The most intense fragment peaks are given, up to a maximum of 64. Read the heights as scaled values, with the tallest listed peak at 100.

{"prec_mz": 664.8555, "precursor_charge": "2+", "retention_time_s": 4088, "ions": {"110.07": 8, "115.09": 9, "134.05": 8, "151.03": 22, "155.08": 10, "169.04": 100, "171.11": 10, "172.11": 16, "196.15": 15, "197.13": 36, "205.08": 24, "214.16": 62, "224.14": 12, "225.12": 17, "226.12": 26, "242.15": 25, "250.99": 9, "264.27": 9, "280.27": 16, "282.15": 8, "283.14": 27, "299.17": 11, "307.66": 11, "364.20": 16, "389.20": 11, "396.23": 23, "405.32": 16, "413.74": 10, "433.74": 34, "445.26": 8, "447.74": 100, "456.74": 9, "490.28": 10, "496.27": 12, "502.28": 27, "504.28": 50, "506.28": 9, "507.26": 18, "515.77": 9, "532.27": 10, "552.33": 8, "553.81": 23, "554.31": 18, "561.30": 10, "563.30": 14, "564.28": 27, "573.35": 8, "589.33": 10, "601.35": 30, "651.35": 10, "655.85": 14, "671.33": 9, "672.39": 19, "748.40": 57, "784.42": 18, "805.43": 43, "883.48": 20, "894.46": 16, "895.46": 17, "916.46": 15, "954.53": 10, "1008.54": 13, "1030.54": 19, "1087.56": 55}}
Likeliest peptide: QLGPQGPPHLVAD
Probability correct: 0.99
Monoisotopic mass: 1327.6884 Da | Precursor error: +6.0 ppm | Matched intensity: 62% | Bond coverage: 9 of 12 | Protein's organism: Homo sapiens | Order not fixed by the main ion series: Q1-L2, P8-H9, L10-V11
Explained peaks: 447.74: b9-18^2+, 214.16: a2, 748.40: y7, 1087.56: y11, 504.28: b10-18^2+, 805.43: y8, 283.14: internal-GPQ, 564.28: b6-17, 226.12: internal-PQ, 242.15: b2, 205.08: y2, 396.23: b4, 553.81: b11-18^2+, 1030.54: y10, 507.26: b5-17, 554.31: b11-17^2+, 895.46: b9-17, 225.12: b2-17, 894.46: b9-18, 916.46: y9-17, 563.30: b6-18, 655.85: precursor-18^2+, 1008.54: b10-17, 224.14: b2-18, 389.20: internal-GPPH, 299.17: b3, 171.11: internal-LG, 651.35: y6, 589.33: b12-18^2+, 155.08: internal-GP, 506.28: b5-18, 515.77: y10^2+, 456.74: b9^2+, 134.05: y1, 445.26: internal-PPHL, 282.15: b3-17, 110.07: imm H

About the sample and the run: Sample origin: Homo sapiens. Tandem mass spectra were obtained by HCD.